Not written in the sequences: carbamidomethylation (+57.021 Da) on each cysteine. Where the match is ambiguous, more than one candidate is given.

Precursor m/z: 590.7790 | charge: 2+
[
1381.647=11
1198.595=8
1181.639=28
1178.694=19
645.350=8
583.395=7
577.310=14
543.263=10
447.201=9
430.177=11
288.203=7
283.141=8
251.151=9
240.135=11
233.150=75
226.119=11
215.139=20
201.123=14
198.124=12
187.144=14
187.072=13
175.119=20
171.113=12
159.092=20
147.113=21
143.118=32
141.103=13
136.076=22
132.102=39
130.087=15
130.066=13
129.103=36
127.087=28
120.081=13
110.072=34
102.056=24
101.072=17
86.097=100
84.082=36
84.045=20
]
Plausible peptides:
1. K[+43.0058]AGM[+15.9949]LSDGETL (unlikely)
2. [+43.0058]-KAGM[+15.9949]LSDGETL (unlikely)
Positional isomers that this scan does not fully resolve.
Measured neutral mass: 1179.543 Da
Assigned peaks for the first candidate:
[
1381.647=11 ?
1198.595=8 ?
1181.639=28 ?
1178.694=19 ?
645.350=8 ?
583.395=7 ?
577.310=14 ?
543.263=10 b5-NH3
447.201=9 b4
430.177=11 b4-NH3
288.203=7 ?
283.141=8 b3-NH3
251.151=9 ?
240.135=11 ?
233.150=75 y2
226.119=11 b2-NH3
215.139=20 y2-H2O
201.123=14 ?
198.124=12 ?
187.144=14 ?
187.072=13 ?
175.119=20 ?
171.113=12 ?
159.092=20 ?
147.113=21 ?
143.118=32 ?
141.103=13 ?
136.076=22 ?
132.102=39 y1
130.087=15 ?
130.066=13 ?
129.103=36 ?
127.087=28 ?
120.081=13 ?
110.072=34 ?
102.056=24 imm. E
101.072=17 ?
86.097=100 imm. L/I
84.082=36 ?
84.045=20 imm. E-H2O
]

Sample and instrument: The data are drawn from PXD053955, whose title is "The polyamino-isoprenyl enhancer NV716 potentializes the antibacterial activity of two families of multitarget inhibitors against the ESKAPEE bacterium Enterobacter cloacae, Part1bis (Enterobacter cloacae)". The sample derives from Enterobacter cloacae. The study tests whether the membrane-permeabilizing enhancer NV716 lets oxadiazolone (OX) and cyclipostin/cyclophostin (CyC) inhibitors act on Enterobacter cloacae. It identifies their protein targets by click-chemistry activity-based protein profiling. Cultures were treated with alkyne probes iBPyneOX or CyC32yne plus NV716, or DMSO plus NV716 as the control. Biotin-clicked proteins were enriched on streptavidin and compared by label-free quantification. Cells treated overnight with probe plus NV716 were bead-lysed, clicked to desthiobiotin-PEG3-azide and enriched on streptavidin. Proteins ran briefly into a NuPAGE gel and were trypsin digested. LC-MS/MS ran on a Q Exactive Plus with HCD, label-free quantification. Recorded for this sample: strain: ATCC 23355; material: cell lysate; extract: streptavidin enrichment of click-labelled proteins. Cleavage enzyme: trypsin. MS instrument: Q Exactive Plus. Where isotope peaks gave a fragment's charge, it was converted to its singly charged m/z.